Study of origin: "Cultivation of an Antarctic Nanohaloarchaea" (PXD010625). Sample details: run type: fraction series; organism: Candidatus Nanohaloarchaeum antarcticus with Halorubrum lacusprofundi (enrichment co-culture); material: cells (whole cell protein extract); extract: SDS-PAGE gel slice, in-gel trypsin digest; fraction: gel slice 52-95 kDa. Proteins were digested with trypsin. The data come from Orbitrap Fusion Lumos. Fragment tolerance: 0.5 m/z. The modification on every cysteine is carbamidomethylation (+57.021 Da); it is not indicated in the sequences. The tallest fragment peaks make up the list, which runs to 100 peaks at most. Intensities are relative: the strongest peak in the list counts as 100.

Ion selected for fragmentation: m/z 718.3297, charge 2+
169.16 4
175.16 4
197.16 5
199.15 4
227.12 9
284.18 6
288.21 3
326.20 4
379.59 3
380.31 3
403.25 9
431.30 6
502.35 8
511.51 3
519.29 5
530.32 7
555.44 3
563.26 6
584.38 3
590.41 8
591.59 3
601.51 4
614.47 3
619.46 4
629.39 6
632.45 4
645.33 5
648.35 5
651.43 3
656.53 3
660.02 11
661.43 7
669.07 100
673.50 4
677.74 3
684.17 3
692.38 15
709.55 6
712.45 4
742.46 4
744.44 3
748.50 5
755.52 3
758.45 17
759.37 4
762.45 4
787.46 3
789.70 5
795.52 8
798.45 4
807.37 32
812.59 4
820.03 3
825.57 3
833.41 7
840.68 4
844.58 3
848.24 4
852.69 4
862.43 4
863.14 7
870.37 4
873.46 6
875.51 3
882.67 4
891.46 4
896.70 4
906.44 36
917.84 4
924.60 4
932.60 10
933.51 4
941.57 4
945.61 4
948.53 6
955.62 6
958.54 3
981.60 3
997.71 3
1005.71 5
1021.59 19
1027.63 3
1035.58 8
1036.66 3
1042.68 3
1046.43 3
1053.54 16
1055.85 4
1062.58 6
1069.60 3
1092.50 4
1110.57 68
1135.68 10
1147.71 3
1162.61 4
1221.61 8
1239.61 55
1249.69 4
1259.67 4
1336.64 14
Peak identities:
  169.16 a(2)+
  175.16 y(1)+
  197.16 b(2)+
  326.20 b(3)+
  403.25 y(3)+
  502.35 a(5)+
  530.32 b(5)+
  563.26 y(4)+
  629.39 b(6)+
  660.02 y(11)-H2O++
  669.07 y(11)++
  692.38 y(5)+
  744.44 b(7)+
  807.37 y(6)+
  873.46 b(8)+
  906.44 y(7)+
  1035.58 y(8)-H2O+
  1036.66 y(8)-H2O+ M+1
  1053.54 y(8)+
  1092.50 y(9)-H2O+
  1110.57 y(9)+
  1221.61 y(10)-H2O+
  1239.61 y(10)+
  1336.64 y(11)+
Sequence: VPEGFVDECLDR, 95%
PTMs: only the fixed ones; Formula: C61H94N16O22S; Monoisotopic mass: 1434.6449 Da; Intensity explained: 54%; Bonds covered: 10 of 11; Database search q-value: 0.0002; Neutral mass: 1434.645 Da